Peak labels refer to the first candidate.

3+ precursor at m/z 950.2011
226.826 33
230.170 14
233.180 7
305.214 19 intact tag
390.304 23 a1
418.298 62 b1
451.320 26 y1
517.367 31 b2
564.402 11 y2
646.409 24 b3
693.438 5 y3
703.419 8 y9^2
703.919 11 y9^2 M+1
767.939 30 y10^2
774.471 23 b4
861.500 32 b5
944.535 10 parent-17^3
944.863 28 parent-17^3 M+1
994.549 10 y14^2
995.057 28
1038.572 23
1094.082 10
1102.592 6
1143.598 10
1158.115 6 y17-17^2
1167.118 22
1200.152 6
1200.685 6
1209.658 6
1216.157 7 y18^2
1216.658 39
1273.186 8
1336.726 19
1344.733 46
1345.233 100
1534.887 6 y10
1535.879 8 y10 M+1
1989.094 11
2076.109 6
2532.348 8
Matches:
1. [TMTpro]-IVEQSPQLDELNSLREEIK[TMTpro] (confidence 0.99)
Modified residues: a TMTpro tag on the N-terminus and a TMTpro tag on K19
Molecular formula: C112[13C]14H212N28[15N]4O41
Calculated mass: 2847.5839 Da
Explained intensity: 48%
Cleavages seen: 10 of 18
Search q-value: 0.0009
Protein: Methyl-accepting chemotaxis protein (mcpA, Q6MJE7)
Organism: Bdellovibrio bacteriovorus

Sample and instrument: Sample: Bdellovibrio bacteriovorus HD100. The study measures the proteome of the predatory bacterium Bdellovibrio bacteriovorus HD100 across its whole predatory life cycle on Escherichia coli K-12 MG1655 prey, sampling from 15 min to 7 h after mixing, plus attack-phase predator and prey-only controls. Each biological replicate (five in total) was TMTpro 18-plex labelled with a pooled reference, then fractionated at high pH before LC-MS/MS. Sample conditions: strain: HD100 and K-12 MG1655; material: cell pellet; genotype: wild type; medium: Ca/HEPES buffer. The proteins had been digested by trypsin. MS used: Orbitrap Fusion Lumos.